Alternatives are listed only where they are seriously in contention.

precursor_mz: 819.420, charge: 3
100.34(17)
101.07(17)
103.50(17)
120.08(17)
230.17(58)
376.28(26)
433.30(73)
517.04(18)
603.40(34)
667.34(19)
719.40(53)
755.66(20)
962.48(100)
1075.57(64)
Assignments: imm Q (101.07), imm F (120.08), intact tag (230.17), y1 (376.28), y2 (433.30), y4 (603.40), b4 (719.40), b6 (962.48), b7 (1075.57)
Proposed sequence: (+229.16)-LDFNQDLQEAMTSMGLGK(+229.16), fairly high
Mods: a TMT 6/10/11-plex tag on the N-terminus and a TMT 6/10/11-plex tag on K18
Cleavages seen: 6 of 17
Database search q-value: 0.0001
Protein: Serpin peptidase inhibitor, clade F (Alpha-2 antiplasmin, pigment epithelium derived factor), member 2b precursor (serpinf2b, A1A5Y8)
Protein's organism: Danio rerio
Residues the ladder does not order: L1-N4, Q5-D6, Q8-M14, G15-L16

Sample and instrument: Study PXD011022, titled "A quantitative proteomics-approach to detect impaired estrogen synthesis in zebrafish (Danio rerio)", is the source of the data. The sample was prepared from Danio rerio. Sample conditions: material: testis; time: 21 days exposure. Digestion: trypsin. Run on Q Exactive.